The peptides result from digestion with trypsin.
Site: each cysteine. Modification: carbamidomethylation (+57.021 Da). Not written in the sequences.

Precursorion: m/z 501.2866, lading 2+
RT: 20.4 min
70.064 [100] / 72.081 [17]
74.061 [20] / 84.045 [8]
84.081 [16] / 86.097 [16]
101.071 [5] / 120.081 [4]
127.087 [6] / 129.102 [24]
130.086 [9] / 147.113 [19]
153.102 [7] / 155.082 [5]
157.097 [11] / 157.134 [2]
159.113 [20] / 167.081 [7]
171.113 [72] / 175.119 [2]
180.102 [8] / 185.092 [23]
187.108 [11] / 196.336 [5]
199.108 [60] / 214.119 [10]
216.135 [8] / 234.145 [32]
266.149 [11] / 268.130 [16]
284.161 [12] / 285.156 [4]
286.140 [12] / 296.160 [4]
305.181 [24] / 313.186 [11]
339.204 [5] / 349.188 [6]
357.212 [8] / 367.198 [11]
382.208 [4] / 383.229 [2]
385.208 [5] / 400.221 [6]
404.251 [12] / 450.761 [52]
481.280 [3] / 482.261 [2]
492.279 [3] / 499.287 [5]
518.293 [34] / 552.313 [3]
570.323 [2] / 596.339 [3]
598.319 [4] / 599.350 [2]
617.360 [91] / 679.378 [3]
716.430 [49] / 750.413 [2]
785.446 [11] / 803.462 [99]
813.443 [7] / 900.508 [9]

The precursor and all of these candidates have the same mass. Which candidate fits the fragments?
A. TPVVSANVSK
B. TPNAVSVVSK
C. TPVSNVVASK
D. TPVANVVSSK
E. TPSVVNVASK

It is E, TPSVVNVASK.

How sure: almost certain
Peak annotations: 70.064 (imm(P)), 72.081 (imm(V)), 74.061 (a1), 84.081 (imm(K-17)), 129.102 (y1-18), 130.086 (y1-17), 147.113 (y1), 157.097 (int. PS-28), 159.113 (int. SV-28), 167.081 (int. PS-18), 171.113 (a2), 185.092 (int. PS), 187.108 (int. SV), 199.108 (b2), 214.119 (int. VN), 216.135 (y2-18), 234.145 (y2), 266.149 (int. PSV-18), 268.130 (b3-18), 284.161 (int. PSV), 285.156 (int. NVA), 286.140 (b3), 305.181 (y3), 313.186 (int. VVN), 357.212 (a4), 367.198 (b4-18), 383.229 (int. PSVV), 385.208 (b4), 400.221 (int. SVVN), 404.251 (y4), 450.761 (y9^2+), 492.279 (precursor-18^2+), 518.293 (y5), 570.323 (a6), 596.339 (int. PSVVNV), 598.319 (b6), 599.350 (y6-18), 617.360 (y6), 679.378 (b7-18), 716.430 (y7), 750.413 (b8-18), 785.446 (y8-18), 803.462 (y8), 900.508 (y9)